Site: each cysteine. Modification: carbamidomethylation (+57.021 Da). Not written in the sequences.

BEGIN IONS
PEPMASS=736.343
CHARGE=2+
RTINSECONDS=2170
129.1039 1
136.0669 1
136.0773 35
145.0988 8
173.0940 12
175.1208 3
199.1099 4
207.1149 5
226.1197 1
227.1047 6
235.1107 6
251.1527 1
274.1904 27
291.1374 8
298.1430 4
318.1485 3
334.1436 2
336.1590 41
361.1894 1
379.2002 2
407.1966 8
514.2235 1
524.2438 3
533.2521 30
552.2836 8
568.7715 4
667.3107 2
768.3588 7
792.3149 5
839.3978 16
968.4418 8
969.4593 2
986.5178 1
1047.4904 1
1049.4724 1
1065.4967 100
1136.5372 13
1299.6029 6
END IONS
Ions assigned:
ion	m/z
y1 +R	175.1208
y2 +V	274.1904
y4 +YD	552.2836
y5 +D	667.3107
y6 +T	768.3588
y7 +A	839.3978
y8 +E	968.4418
y9 +P	1065.4967
y9(2+)	533.2521
y10 +A	1136.5372
y10(2+)	568.7715
y11 +Y	1299.6029
b2 +TA	173.0940
b3 +Y	336.1590
b4 +A	407.1966
y9-H2O	1047.4904
y9-H2O(2+)	524.2438
b3-H2O	318.1485
a2	145.0988
a4	379.2002
int PE-CO	199.1099
int AY-CO	207.1149
int PE	227.1047
int AY	235.1107
int APE	298.1430
int PEATD	514.2235
imm. Y	136.0773
Proposed sequence: TAYAPEATDYDVR (confidence 99%)
Molecular formula: C64H94N16O24
Calculated mass: 1470.6627 Da
Intensity explained: 93%
Cleavages seen: 10 of 12
Protein's organism: Homo sapiens
Order not fixed by the main ion series: T1-A2, Y10-D11

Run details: Source organism: Homo sapiens. The fragments were produced by HCD.